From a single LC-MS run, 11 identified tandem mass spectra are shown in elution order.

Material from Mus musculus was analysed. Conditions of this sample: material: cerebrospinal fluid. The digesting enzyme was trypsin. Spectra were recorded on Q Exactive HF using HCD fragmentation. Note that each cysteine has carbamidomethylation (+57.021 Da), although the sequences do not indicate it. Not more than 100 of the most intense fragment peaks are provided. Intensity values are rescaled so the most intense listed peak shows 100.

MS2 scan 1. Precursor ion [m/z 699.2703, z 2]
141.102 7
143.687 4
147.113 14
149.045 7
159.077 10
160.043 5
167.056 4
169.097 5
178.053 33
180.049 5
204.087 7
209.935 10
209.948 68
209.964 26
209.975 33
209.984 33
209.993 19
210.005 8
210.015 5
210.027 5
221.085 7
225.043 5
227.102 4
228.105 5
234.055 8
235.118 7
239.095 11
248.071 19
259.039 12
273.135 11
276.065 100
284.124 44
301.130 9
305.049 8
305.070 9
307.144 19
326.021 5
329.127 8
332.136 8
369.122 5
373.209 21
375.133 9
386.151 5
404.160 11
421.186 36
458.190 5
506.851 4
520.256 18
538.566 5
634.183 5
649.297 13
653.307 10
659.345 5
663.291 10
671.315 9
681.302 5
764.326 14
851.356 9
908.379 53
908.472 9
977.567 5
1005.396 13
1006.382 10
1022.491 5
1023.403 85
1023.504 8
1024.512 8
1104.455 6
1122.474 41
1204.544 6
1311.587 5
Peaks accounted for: y1 147.11, a2 248.07, b2 276.07, y2 307.14, b3 375.13, y3-NH3 404.16, y3 421.19, internal DEVN 458.19, y4 520.26, y5 649.30, y6 764.33, y7 851.36, y8 908.38, y9-H2O 1005.40, y9-NH3 1006.38, y9 1023.40, y10-H2O 1104.46, y10 1122.47
Proposed sequence: DCVDGSDEVNCK, 99%
Molecular formula: C52H84N16O25S2
Precursor mass error: +1.8 ppm
Matched intensity: 45%
Protein match: Very low-density lipoprotein receptor (Vldlr, P98156)
Residues: 302-313

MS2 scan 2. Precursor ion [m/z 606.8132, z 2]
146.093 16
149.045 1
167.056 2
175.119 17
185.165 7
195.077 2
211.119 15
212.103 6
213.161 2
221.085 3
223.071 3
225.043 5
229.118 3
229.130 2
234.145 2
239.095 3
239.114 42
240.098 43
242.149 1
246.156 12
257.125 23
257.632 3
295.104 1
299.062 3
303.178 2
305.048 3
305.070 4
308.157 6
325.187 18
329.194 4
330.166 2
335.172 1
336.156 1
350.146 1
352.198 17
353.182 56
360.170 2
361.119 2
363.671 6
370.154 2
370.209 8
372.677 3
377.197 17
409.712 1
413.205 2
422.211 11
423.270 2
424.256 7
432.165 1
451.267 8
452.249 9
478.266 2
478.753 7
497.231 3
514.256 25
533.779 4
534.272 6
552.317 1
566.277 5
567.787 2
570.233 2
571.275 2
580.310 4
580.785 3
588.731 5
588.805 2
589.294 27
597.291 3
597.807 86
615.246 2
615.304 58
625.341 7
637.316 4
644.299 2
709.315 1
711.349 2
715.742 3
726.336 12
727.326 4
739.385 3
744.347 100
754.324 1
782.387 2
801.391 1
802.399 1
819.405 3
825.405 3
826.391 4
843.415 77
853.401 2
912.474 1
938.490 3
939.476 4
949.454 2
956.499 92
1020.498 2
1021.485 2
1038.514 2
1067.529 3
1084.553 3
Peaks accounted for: y1 175.12, internal LV-CO 185.17, internal LV 213.16, internal VE 229.12, a2 229.13, b2-H2O 239.11, b2-NH3 240.10, internal QL 242.15, y2 246.16, b2 257.13, y5²⁺ 308.16, internal VET 330.17, b3-H2O 352.20, b3-NH3 353.18, y3-NH3 360.17, y6-H2O²⁺ 363.67, internal THM 370.15, b3 370.21, y6²⁺ 372.68, y3 377.20, b7-H2O²⁺ 409.71, y7-H2O²⁺ 413.21, y7²⁺ 422.21, b4-H2O 451.27, b4-NH3 452.25, y8²⁺ 478.75, y4-NH3 497.23, y4 514.26, y9-H2O²⁺ 533.78, y9-NH3²⁺ 534.27, b5-H2O 580.31, y5-H2O 597.29, p-H2O²⁺ 597.81, y5 615.30, y6-H2O 726.34, y6-NH3 727.33, y6 744.35, b7-NH3 819.41, y7-H2O 825.41, y7-NH3 826.39, y7 843.42, y8-H2O 938.49, y8-NH3 939.48, b8-H2O 949.45, y8 956.50, b9-H2O 1020.50, b9-NH3 1021.49, b9 1038.51, y9-NH3 1067.53, y9 1084.55
Proposed sequence: QQLVETHMAR, 99%
Molecular formula: C50H85N17O16S
Precursor mass error: +3.1 ppm
Matched intensity: 81%
Protein match: Amyloid-beta precursor protein (App, P12023)
Residues: 451-460

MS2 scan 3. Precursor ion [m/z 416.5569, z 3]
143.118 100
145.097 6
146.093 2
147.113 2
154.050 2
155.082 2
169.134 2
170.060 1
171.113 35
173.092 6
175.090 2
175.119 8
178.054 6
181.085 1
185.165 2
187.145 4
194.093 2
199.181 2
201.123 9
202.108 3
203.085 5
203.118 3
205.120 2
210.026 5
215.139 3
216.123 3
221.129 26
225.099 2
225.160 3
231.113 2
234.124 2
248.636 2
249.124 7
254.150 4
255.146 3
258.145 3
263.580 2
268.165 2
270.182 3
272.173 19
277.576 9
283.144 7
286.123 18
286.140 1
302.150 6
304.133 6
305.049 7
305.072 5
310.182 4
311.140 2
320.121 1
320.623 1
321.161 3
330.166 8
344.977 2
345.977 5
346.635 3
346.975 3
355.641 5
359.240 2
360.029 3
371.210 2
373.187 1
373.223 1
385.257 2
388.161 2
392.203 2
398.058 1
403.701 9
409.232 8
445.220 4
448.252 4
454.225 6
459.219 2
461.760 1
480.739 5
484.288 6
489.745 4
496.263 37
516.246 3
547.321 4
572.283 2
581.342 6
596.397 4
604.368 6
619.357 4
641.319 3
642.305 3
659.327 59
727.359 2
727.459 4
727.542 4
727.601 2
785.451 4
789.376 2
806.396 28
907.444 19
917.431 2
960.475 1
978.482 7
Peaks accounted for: a2 143.12, internal AT-CO 145.10, internal AT-H2O 155.08, b2 171.11, internal AT 173.09, y1 175.12, y3²⁺ 205.12, internal TF-CO 221.13, internal SH 225.10, internal TF-H2O 231.11, y4²⁺ 248.64, internal TF 249.12, y2-NH3 255.15, b3 270.18, y2 272.17, internal FY-CO 283.14, internal FY 311.14, y5-H2O²⁺ 321.16, y5²⁺ 330.17, internal YSH 388.16, y3-NH3 392.20, y6²⁺ 403.70, y3 409.23, y7-H2O²⁺ 445.22, y7²⁺ 454.23, y8-H2O²⁺ 480.74, y8²⁺ 489.75, y4 496.26, y5-H2O 641.32, y5-NH3 642.31, y5 659.33, y6-NH3 789.38, y6 806.40, y7 907.44, y8-H2O 960.48, y8 978.48
Proposed sequence: GIVATFYSHPR, 99%
Molecular formula: C58H86N16O15
Precursor mass error: +2.4 ppm
Matched intensity: 67%
Protein match: Phosphatidylinositol-glycan-specific phospholipase D (Gpld1, O70362)
Residues: 540-550

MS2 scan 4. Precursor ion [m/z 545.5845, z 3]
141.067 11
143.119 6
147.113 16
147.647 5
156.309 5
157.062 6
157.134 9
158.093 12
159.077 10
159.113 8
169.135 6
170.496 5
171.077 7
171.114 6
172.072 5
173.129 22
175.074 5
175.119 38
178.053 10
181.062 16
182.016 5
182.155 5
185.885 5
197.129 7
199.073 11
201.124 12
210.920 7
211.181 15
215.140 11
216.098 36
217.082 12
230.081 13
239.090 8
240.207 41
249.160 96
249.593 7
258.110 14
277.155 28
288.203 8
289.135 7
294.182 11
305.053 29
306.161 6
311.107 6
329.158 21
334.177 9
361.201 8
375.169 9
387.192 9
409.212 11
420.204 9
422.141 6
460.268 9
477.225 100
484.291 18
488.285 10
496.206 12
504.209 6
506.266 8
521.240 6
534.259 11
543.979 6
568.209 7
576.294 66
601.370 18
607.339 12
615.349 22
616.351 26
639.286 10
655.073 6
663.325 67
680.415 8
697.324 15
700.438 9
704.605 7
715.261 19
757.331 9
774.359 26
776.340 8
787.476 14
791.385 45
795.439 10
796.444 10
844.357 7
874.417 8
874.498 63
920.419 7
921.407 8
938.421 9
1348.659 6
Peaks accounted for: internal LG-CO 143.12, y1-NH3 158.09, internal LG 171.11, internal GN 172.07, y1 175.12, internal QS 216.10, a2 249.16, internal GAE 258.11, b2 277.16, y2-NH3 289.14, y2 306.16, internal YM(ox) 311.11, b3 334.18, y7-H2O²⁺ 387.19, y3 420.20, y4 477.23, a5 506.27, b5 534.26, internal EYM(ox)Q 568.21, y5 576.29, y6 663.33, b6 697.32, y7-NH3 774.36, y7 791.39, b7 844.36, y8-CH4SO 874.42, y8 938.42
Proposed sequence: YLGAEYM(ox)QSVGNMR, 99%
Molecular formula: C69H107N19O23S2
Precursor mass error: +5.4 ppm
Matched intensity: 47%
Protein match: Serotransferrin (Tf, Q921I1)
Residues: 668-681

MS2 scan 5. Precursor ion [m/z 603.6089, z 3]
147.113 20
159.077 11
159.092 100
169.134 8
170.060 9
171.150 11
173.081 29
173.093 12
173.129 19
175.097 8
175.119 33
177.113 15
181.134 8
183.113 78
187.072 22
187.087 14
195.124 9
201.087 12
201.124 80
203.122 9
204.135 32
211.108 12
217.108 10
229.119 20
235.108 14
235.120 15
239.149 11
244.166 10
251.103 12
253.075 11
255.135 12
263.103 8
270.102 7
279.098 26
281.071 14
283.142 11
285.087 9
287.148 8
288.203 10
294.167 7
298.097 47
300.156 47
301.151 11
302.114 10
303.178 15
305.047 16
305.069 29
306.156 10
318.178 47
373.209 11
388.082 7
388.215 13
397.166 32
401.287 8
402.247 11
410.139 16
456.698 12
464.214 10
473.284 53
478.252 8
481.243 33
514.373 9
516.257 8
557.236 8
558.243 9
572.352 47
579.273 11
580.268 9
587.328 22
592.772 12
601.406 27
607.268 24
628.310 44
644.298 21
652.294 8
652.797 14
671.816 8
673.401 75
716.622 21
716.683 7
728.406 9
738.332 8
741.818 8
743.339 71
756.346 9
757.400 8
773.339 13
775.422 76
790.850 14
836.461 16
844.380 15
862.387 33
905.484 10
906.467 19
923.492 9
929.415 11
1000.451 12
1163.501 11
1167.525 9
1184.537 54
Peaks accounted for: y1 147.11, immonium W 159.09, a2 201.12, y2 204.14, b2-H2O 211.11, b2 229.12, y3-NH3 301.15, y3 318.18, internal VCH 397.17, y7-NH3²⁺ 456.70, y4-NH3 464.21, y4 481.24, internal PSAWD 557.24, y10²⁺ 592.77, b5-H2O 607.27, y5 628.31, y11-H2O²⁺ 652.29, y11-NH3²⁺ 652.80, y6 743.34, y13²⁺ 790.85, b8-H2O 862.39, y7 929.42, y8 1000.45, b10-H2O 1163.50, y10-NH3 1167.53, y10 1184.54
Proposed sequence: EVVCHPSAWDFYNGK, 99%
Molecular formula: C82H113N21O24S
Precursor mass error: +3.3 ppm
Matched intensity: 37%
Protein match: Angiotensin-converting enzyme (Ace, P09470)
Residues: 959-973

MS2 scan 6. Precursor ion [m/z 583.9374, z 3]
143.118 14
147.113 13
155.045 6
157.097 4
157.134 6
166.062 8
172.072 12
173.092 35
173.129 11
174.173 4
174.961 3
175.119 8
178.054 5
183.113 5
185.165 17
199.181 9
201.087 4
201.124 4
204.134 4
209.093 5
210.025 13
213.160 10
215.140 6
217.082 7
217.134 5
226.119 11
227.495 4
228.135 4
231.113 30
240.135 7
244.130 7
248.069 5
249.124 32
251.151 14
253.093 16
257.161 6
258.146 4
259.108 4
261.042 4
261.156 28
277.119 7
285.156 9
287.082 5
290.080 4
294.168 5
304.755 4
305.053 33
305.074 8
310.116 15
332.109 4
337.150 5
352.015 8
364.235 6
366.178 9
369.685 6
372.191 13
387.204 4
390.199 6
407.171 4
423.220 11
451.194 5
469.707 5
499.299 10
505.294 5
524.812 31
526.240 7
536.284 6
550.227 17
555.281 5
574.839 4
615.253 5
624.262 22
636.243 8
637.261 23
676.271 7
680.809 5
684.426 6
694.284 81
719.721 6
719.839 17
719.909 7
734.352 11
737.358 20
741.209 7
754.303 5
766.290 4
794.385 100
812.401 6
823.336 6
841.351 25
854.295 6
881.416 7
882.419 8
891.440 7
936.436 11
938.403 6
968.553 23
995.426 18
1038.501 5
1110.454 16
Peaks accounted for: y1 147.11, y2-NH3 244.13, internal SC 248.07, a2 249.12, internal IH 251.15, internal HD 253.09, b2-H2O 259.11, y2 261.16, b2 277.12, internal CE 290.08, internal HDG 310.12, internal LIH 364.24, internal IHD 366.18, b3-H2O 372.19, b3 390.20, y8²⁺ 469.71, y4 550.23, y11-H2O²⁺ 615.25, y11²⁺ 624.26, y5 637.26, y6-H2O 676.27, b12²⁺ 680.81, y6 694.28, b7-H2O 794.39, b7 812.40, y7-H2O 823.34, y7 841.35, b8-H2O 891.44, y8 938.40, y9 995.43, b9-H2O 1038.50, y10 1110.45
Proposed sequence: EFLIHDGPFGSCENK, 99%
Molecular formula: C77H112N20O25S
Precursor mass error: +4.3 ppm
Matched intensity: 47%
Protein match: Follistatin-related protein 5 (Fstl5, Q8BFR2)
Residues: 54-68

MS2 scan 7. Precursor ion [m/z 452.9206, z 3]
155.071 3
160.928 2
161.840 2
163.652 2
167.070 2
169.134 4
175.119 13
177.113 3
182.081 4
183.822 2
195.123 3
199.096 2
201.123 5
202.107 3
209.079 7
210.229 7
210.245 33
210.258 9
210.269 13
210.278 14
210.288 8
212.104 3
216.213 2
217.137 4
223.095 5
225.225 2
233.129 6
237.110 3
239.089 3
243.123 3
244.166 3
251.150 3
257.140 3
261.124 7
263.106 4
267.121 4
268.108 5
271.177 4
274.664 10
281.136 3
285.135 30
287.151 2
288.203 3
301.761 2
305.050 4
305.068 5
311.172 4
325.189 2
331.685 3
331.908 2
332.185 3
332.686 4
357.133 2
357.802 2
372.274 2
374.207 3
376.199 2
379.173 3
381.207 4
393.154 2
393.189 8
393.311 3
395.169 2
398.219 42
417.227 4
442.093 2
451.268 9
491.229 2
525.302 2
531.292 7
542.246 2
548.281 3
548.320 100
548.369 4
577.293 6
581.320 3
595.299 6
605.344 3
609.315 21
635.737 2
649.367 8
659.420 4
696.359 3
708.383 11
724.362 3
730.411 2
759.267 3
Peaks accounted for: y1 175.12, internal VT 201.12, internal PN 212.10, internal PY-CO 233.13, internal HI 251.15, a2 257.14, internal PY 261.12, y2-NH3 271.18, y4²⁺ 274.66, b2 285.14, y2 288.20, internal PNV 311.17, y5²⁺ 325.19, internal PYI 374.21, b3 398.22, y3 451.27, y4-NH3 531.29, y4 548.32, a5 581.32, y10²⁺ 605.34, b5 609.32, y5 649.37, b6 708.38
Proposed sequence: FHIPNVTPYIR, 99%
Molecular formula: C65H97N17O15
Precursor mass error: +3.7 ppm
Matched intensity: 53%
Protein match: Angiotensin-converting enzyme (Ace, P09470)
Residues: 524-534

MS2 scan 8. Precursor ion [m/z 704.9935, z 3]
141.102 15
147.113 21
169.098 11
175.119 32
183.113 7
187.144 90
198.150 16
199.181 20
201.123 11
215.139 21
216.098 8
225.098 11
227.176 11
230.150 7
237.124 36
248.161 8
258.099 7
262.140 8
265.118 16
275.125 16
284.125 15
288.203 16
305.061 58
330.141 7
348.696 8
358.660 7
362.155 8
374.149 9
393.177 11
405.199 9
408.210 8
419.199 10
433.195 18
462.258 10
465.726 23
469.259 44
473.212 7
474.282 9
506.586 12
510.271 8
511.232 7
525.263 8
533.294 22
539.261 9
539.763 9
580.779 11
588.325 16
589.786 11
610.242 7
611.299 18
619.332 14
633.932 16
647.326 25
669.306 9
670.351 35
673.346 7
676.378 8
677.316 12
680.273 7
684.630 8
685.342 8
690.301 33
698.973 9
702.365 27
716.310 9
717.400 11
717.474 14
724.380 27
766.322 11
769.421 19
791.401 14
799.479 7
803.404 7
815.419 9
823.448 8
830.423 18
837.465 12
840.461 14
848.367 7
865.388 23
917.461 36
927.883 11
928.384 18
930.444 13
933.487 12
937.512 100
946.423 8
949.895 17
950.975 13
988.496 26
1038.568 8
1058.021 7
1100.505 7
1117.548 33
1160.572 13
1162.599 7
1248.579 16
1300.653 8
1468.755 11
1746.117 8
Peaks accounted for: y1 175.12, a2 237.12, b2 265.12, y2 288.20, internal SQN 330.14, internal VCN 374.15, b3 393.18, y3 474.28, y4 588.33, y5-NH3 685.34, y5 702.37, b6 766.32, y6 830.42, b7-NH3 848.37, b7 865.39, y7 917.46, y8 988.50, y9-NH3 1100.51, y9 1117.55, y10 1248.58
Proposed sequence: TYQVCNVMEASQNNWLR, 99%
Molecular formula: C89H137N27O29S2
Precursor mass error: +3.3 ppm
Matched intensity: 23%
Protein match: Ephrin type-A receptor 4 (Epha4, Q03137)
Residues: 69-85

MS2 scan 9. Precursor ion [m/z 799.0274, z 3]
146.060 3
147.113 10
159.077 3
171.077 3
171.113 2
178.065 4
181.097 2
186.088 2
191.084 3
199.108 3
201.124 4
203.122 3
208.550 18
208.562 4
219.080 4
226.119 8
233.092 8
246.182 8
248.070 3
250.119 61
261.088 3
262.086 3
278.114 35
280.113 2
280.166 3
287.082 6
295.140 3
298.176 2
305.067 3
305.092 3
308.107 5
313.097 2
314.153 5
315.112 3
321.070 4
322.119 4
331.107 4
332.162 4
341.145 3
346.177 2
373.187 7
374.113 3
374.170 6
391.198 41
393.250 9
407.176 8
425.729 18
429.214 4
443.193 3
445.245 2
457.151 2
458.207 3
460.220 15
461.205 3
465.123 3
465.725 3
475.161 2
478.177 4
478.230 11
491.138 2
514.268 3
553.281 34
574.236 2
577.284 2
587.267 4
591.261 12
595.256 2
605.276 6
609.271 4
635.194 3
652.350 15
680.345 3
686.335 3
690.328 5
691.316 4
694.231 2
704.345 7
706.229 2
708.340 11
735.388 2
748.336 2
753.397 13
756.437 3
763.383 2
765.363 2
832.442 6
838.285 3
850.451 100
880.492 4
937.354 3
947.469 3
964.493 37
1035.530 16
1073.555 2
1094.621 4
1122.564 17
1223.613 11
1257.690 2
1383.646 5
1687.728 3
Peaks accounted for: y1 147.11, internal SA 159.08, internal PT-CO 171.11, internal PT-H2O 181.10, internal AN 186.09, internal SM-CO 191.08, internal PT 199.11, internal LS 201.12, internal SM 219.08, y2 246.18, internal SC 248.07, a2 250.12, b2-NH3 261.09, internal CT 262.09, b2 278.11, internal CF-CO 280.11, internal PTV-H2O 280.17, internal GSC-H2O 287.08, internal PTV 298.18, internal GSC 305.09, internal CF 308.11, internal LSM-H2O 314.15, internal CC 321.07, internal LSM 332.16, b3-H2O 373.19, b3-NH3 374.17, b3 391.20, y3 393.25, internal VCF 407.18, y7²⁺ 425.73, internal PTVC 458.21, b4-H2O 460.22, b4-NH3 461.21, internal GSCC 465.12, b4 478.23, y4 553.28, b5-H2O 591.26, internal PTVCF 605.28, b5 609.27, y5 652.35, a6 680.35, b6-H2O 690.33, b6-NH3 691.32, internal PTVCFV 704.35, b6 708.34, y6-H2O 735.39, b7-NH3 748.34, y6 753.40, b7 765.36, y7-H2O 832.44, y7 850.45, y8-NH3 947.47, y8 964.49, y9 1035.53, y10 1122.56, y11 1223.61, y12 1383.65, y15 1687.73
Proposed sequence: NYLSMVGSCCTSANPTVCFVK, 99%
Molecular formula: C100H159N27O33S4
Precursor mass error: +5.3 ppm
Matched intensity: 80%
Protein match: Vitamin D-binding protein (Gc, P21614)
Residues: 181-201

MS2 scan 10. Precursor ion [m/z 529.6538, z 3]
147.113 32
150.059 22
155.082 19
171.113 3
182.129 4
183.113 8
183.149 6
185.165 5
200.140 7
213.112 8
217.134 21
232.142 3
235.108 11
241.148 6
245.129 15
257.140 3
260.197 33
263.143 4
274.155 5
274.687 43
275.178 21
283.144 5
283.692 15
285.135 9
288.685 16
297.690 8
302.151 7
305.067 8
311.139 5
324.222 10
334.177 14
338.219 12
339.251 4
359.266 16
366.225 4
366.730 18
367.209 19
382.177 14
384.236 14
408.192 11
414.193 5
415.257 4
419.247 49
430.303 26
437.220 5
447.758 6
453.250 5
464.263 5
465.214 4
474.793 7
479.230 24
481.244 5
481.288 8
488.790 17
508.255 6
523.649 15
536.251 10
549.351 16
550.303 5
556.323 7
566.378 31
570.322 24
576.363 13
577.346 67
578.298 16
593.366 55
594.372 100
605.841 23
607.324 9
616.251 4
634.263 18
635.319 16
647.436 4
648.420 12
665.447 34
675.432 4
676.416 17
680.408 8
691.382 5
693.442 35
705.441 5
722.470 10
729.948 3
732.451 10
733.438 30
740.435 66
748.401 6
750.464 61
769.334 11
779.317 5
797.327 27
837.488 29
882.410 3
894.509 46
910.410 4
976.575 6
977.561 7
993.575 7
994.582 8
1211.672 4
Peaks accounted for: y1 147.11, internal GP 155.08, internal AV 171.11, a2 200.14, internal PF-CO 217.13, b4-H2O²⁺ 232.14, internal YA 235.11, b4²⁺ 241.15, internal PF 245.13, y2 260.20, internal FY-CO 283.14, b5-H2O²⁺ 288.69, b5²⁺ 297.69, internal GPF 302.15, internal FY 311.14, internal YAV 334.18, b6-H2O²⁺ 338.22, y3 359.27, b3-H2O 366.23, b7-H2O²⁺ 366.73, b3-NH3 367.21, internal FYA 382.18, b3 384.24, internal PFY 408.19, b8-H2O²⁺ 415.26, y7²⁺ 419.25, y4 430.30, y8²⁺ 447.76, b4-NH3 464.26, internal GPFY 465.21, internal PFYA 479.23, internal FYAV 481.24, b4 481.29, b9-H2O²⁺ 488.79, p-H2O³⁺ 523.65, a5 566.38, b10-H2O²⁺ 570.32, b5-H2O 576.36, b5-NH3 577.35, internal PFYAV 578.30, y5 593.37, b5 594.37, b11-H2O²⁺ 605.84, a6 665.45, b6-H2O 675.43, b6-NH3 676.42, y12²⁺ 680.41, internal PFYAVL 691.38, b6 693.44, a7 722.47, y13²⁺ 729.95, b7-H2O 732.45, b7-NH3 733.44, y6 740.44, b7 750.46, y7 837.49, y8 894.51, b9-H2O 976.58, b9-NH3 977.56, y9 993.58, b9 994.58
Proposed sequence: QVRPIVGPFYAVLK, 99%
Molecular formula: C77H123N19O17
Precursor mass error: +3.2 ppm
Matched intensity: 76%
Protein match: Fibulin-1 (Fbln1, Q08879)
Residues: 664-677

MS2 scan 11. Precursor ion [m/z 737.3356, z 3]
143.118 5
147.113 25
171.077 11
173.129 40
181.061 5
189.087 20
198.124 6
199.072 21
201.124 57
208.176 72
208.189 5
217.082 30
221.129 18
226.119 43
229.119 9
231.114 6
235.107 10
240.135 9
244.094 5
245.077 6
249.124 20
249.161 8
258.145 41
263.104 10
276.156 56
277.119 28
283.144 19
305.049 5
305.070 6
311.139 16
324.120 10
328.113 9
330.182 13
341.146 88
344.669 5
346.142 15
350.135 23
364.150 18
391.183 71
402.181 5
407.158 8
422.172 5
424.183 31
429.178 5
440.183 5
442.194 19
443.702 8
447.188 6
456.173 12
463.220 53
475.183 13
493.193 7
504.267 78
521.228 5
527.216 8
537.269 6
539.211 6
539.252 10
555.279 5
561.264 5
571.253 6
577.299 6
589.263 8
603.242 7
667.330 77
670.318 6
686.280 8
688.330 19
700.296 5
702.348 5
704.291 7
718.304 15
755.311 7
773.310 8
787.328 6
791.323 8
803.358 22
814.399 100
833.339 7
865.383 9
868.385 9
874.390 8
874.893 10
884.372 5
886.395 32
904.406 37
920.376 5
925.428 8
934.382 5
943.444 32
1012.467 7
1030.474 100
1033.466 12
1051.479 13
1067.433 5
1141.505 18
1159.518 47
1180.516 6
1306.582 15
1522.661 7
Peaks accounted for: y1 147.11, a2 173.13, internal DT-CO 189.09, internal PQ-CO 198.12, internal DT-H2O 199.07, b2 201.12, internal DT 217.08, internal TF-CO 221.13, internal PQ 226.12, internal LD 229.12, internal TF-H2O 231.11, internal SF 235.11, internal QD 244.09, internal DE 245.08, internal TF 249.12, y2-H2O 258.15, internal FD 263.10, y2 276.16, internal FE 277.12, internal FY-CO 283.14, internal FY 311.14, b3-H2O 330.18, internal DPQ 341.15, internal DTF-H2O 346.14, internal SFD 350.14, internal DTF 364.15, y3 391.18, internal EFY-H2O 422.17, internal EFY 440.18, internal PQDT 442.19, internal SFDP 447.19, internal DPQD 456.17, b4 463.22, internal DTFE 493.19, y4 504.27, internal YLDE 521.23, internal SEFY 527.22, internal FYLD 539.25, y9-H2O²⁺ 571.25, internal PQDTF 589.26, y5 667.33, b6-H2O 670.32, b6 688.33, internal PQDTFE 718.30, b7 803.36, y6 814.40, y14-H2O²⁺ 865.38, y14²⁺ 874.39, y14²⁺ iso1 874.89, b8-H2O 886.40, b8 904.41, y7-H2O 925.43, y7 943.44, y8-H2O 1012.47, y8 1030.47, b9-H2O 1033.47, b9 1051.48, y9-H2O 1141.51, y9 1159.52, b10 1180.52, y10 1306.58, y12 1522.66
Proposed sequence: ISFDPQDTFESEFYLDEK, 99%
Molecular formula: C101H140N20O36
Precursor mass error: +5.0 ppm
Matched intensity: 82%